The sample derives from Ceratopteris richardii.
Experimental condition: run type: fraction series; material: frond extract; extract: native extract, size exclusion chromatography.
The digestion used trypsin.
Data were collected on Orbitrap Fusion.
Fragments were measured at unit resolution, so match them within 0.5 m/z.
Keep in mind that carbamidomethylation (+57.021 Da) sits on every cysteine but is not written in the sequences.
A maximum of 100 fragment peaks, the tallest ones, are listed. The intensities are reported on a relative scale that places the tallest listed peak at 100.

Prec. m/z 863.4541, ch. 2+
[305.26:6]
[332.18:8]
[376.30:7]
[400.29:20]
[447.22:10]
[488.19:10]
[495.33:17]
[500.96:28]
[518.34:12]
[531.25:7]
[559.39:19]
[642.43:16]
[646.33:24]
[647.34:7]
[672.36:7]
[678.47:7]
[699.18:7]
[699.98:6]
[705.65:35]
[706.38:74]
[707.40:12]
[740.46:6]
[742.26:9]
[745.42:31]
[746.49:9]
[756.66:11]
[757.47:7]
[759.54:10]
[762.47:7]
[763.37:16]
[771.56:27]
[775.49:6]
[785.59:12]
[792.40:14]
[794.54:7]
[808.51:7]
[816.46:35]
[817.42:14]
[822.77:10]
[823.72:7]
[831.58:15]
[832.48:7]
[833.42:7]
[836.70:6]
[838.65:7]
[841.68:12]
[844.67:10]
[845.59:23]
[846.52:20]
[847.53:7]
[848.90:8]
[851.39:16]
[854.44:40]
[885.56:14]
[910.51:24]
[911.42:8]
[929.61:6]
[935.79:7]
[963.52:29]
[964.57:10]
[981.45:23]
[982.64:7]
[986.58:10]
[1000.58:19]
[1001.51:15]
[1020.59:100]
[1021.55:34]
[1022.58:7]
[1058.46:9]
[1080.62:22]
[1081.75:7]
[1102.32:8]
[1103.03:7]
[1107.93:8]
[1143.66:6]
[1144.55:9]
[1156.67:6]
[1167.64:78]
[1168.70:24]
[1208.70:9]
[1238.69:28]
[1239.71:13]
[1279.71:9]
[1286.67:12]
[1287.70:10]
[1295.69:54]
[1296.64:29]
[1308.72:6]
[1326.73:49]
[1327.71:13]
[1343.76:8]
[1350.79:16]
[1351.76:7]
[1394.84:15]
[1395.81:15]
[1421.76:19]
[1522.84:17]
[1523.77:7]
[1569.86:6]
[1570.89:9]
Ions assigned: y3 305.26, y4 376.30, y5 447.22, y6 518.34, y7 646.33, y8 745.42, y9 816.46, y11 1020.59, y12 1167.64, y13 1238.69, y14 1295.69, y15 1394.84, y16(2+) 771.56, b3 332.18, b5 488.19, b6 559.39, b7 706.38, b8 763.37, b9 910.51, b10 981.45, b11 1080.62, b12 1208.70, b13 1279.71, b14 1350.79, b15 1421.76, b16 1522.84, a6 531.25, a7 678.47, y10 or b10-18 963.52, p-18(2+) 854.44, y7 iso1 647.34, b7 iso1 707.40, y8 iso1 746.49, y9 iso1 817.42, b9 iso1 911.42, b10 iso1 982.64, y11 iso1 1021.55, b11 iso1 1081.75, y12 iso1 1168.70, y13 iso1 1239.71, y14 iso1 1296.64, b14 iso1 1351.76, y15 iso1 1395.81
Match: LAM[+15.9949]VGAFGFAVQAAATGK [0.99]
PTMs: oxidation on M3; Molecular formula: C78H124N20O22S; Mass error: +1.0 ppm; Share of listed intensity explained: 60%; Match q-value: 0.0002